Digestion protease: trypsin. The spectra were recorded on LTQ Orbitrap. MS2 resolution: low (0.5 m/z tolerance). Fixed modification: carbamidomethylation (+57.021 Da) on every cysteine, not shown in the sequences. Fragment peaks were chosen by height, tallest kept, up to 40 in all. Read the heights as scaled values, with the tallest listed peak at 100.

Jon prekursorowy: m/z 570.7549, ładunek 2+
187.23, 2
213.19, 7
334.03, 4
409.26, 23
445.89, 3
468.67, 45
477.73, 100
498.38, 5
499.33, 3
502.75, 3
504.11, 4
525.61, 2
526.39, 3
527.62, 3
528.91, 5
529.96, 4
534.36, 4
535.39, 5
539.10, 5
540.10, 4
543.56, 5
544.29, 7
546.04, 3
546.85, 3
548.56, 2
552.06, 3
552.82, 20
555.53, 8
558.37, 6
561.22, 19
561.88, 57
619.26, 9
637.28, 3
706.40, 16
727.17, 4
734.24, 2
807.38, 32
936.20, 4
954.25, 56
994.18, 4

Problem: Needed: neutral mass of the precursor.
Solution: 1139.495 Da = 2 × (m/z − 1.00728).

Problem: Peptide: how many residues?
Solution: It has 10 residues.

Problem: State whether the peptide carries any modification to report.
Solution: Yes, the peptide carries oxidation on M3.

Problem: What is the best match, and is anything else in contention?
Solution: SVM(ox)TSDDIEK - firm

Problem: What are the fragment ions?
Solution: y8++ 477.73, prec-H2O++ 561.88, y8 954.25, y8-H2O++ 468.67, y7 807.38, y6 706.40, y5 619.26, y8-H2O 936.20, b9 994.18, b3 334.03, b6 637.28, b7-H2O 734.24, b2 187.23